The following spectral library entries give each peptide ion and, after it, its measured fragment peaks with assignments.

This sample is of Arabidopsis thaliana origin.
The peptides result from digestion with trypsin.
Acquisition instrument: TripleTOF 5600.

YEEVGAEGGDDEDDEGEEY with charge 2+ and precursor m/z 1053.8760
182.082 11 y1
265.117 11 a2
293.115 48 b2
297.108 36
298.101 11
311.122 31 y2
324.114 11
422.153 54 b3
426.158 11
431.143 17 internal-DEGE
468.207 11
493.231 17 a4
497.187 34 y4
510.151 11
521.220 54 b4
533.184 17
546.161 17
578.246 17 b5
608.231 15 y5-H2O
615.265 11
633.970 11
649.283 21 b6
672.049 11
705.892 17
741.252 17 y6
778.321 72 b7
798.429 11
835.352 38 b8
836.264 11
852.544 11
856.290 28 y7
892.380 12 b9
963.347 52
1007.411 25 b10
1044.879 59 precursor-H2O++
1045.355 17 precursor-NH3++
1100.332 15 y9
1122.363 11
1148.359 33
1215.373 11 y10
1251.459 23 b12
1252.435 11
1311.398 18 y12-H2O
1329.415 100 y12
1380.464 11
1384.589 11
1405.439 17
1441.511 11
1458.473 33 y13
1481.459 12
1481.546 23 b14
1568.508 12 y15-H2O
1586.555 50 y15
1587.517 42
1605.459 11
1610.502 18
1610.604 55
1624.585 23
1625.628 11
1667.569 20 b16
1796.655 90 b17
1810.607 15
1810.698 23
1925.727 23
How sure: 0.99